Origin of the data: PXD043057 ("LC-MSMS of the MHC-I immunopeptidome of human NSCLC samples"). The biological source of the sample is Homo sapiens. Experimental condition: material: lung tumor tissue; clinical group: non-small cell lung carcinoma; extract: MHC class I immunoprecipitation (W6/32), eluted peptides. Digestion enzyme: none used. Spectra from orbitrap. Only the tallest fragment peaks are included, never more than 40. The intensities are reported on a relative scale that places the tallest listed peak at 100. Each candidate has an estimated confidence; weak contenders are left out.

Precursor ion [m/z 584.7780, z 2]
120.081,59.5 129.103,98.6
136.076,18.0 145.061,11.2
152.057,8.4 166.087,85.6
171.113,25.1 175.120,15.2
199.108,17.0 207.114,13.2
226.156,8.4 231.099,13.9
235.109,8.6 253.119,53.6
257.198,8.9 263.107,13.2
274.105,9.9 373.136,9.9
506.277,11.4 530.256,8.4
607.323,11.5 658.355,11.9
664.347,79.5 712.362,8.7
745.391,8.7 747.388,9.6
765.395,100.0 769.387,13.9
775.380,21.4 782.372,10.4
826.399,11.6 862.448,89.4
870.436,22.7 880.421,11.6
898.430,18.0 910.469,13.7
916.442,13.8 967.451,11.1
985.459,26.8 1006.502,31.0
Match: EEKKGASGESF (90%)
Calculated monoisotopic mass: 1167.5408 Da
Mass error: +0.6 ppm
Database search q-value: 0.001
Protein: Transcription factor HIVEP2 (HIVEP2, P31629)
Residues: 2261-2271
Precursor neutral mass: 1167.541 Da
Order taken from the database: K4-E9
Fragment assignments:
- 120.081: imm(F)
- 166.087: y1
- 231.099: a2
- 235.109: y2-H2O
- 253.119: y2
- 274.105: internal SGE
- 712.362: b7-H2O
- 769.387: b8-H2O
- 782.372: y8
- 898.430: b9-H2O
- 910.469: y9
- 916.442: b9
- 985.459: b10-H2O